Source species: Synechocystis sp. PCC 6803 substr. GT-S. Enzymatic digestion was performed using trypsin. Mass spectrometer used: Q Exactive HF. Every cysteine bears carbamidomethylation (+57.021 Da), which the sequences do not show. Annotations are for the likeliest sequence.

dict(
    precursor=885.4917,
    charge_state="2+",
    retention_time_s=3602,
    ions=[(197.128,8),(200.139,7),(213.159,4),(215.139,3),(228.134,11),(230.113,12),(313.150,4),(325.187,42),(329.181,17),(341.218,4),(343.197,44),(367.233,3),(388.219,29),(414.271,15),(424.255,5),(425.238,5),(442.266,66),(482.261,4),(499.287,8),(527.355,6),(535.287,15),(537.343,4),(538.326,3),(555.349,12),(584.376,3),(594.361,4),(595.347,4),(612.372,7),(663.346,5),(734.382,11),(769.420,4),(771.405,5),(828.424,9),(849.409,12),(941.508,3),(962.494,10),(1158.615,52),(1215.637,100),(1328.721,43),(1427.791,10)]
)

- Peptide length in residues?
  Length: 17 residues.

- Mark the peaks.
  - 197.13: b2-H2O+
- 200.14: int. QV-CO
- 213.16: int. VI
- 215.14: b2+
- 228.13: int. QV
- 230.11: int. TQ
- 325.19: b3-H2O+
- 329.18: int. TQV
- 341.22: int. QVI
- 343.20: b3+
- 367.23: int. VIGP
- 388.22: y4+
- 414.27: a4+
- 424.26: b4-H2O+
- 425.24: b4-NH3+
- 442.27: b4+
- 527.36: a5+
- 535.29: y5+
- 537.34: b5-H2O+
- 538.33: b5-NH3+
- 555.35: b5+
- 584.38: a6+
- 594.36: b6-H2O+
- 595.35: b6-NH3+
- 612.37: b6+
- 663.35: y6+
- 734.38: y7+
- 769.42: y15-H2O++
- 849.41: y8+
- 962.49: y9+
- 1158.62: y11+
- 1215.64: y12+
- 1328.72: y13+
- 1427.79: y14+

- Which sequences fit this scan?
  ITQVIGPVIDAQFPSGK (prob. 0.99)

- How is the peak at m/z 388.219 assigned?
  The signal at m/z 388.219 corresponds to y4+, namely the last 4 residues (PSGK), charge 1+.

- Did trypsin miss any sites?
  The peptide contains none.